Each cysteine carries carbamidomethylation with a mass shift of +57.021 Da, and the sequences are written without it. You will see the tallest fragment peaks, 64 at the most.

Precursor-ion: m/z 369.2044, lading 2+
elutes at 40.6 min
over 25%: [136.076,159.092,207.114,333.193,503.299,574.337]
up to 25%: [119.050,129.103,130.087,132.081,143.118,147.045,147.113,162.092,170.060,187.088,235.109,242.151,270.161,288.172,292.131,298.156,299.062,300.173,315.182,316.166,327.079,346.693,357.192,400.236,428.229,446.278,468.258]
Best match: YAGLWK (prob. 99%)
Share of listed intensity explained: 88%
Bonds covered: 5 of 5
From protein: Junctophilin-4 (JPH4, Q96JJ6)
Neutral mass: 736.394 Da
Residues the ladder does not order: none
Peak assignments: 129.103 is y1-H2O; 130.087 is y1-NH3; 136.076 is Y immonium; 147.113 is y1; 159.092 is W immonium; 207.114 is a2; 235.109 is b2; 242.151 is int. AGL; 292.131 is b3; 300.173 is int. LW; 315.182 is y2-H2O; 316.166 is y2-NH3; 333.193 is y2; 357.192 is int. GLW; 428.229 is int. AGLW; 446.278 is y3; 503.299 is y4; 574.337 is y5

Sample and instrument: Material from Homo sapiens was analysed. Digestion of the proteins employed trypsin. Peptides were fragmented with HCD.